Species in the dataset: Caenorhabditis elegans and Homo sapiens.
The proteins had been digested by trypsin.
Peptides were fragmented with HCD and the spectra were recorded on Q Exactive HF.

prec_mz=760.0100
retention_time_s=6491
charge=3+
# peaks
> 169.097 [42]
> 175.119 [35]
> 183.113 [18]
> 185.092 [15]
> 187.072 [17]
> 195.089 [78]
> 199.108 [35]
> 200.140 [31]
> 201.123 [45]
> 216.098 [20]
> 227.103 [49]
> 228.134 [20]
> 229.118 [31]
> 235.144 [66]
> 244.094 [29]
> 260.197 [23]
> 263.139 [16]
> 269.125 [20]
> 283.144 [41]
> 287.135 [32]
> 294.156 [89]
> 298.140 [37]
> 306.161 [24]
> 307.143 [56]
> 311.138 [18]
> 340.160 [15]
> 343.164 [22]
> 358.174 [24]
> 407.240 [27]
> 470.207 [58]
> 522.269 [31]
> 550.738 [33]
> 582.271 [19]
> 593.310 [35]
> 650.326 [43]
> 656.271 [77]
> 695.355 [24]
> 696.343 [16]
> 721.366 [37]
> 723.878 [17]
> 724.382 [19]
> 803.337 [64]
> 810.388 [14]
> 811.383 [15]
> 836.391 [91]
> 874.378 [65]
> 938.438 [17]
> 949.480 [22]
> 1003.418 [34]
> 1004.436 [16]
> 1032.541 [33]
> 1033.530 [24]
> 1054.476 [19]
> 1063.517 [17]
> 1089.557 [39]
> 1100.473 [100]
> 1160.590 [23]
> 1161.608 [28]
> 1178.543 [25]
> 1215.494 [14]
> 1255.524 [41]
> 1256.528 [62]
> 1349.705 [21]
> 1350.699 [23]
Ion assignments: y2 307.143, y3 470.207, y5 656.271, y6 803.337, y7 874.378, y8 1003.418, y9 1100.473, y9++ 550.738, y10 1215.494, b2 195.089, b3 294.156, b4 407.240, b5 522.269, b6 593.310, b7 650.326, b8 721.366, b9 836.391, b10 949.480, b11 1063.517, b12 1178.543, internal DA 187.072, internal PE-CO 199.108, internal LN-CO 200.140, internal LD-CO 201.123, internal PE 227.103, internal LN 228.134, internal LD 229.118, internal DAG 244.094, internal PEA 298.140, internal DLN 343.164
Peptide call: GHVLDAGADLNDPEAFGEYC[Carbamidomethyl]K (99%)
Monoisotopic mass: 2277.0008 Da
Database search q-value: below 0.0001
Neutral mass: 2277.008 Da
Order not fixed by the main ion series: G1-H2, G17-E18, C20-K21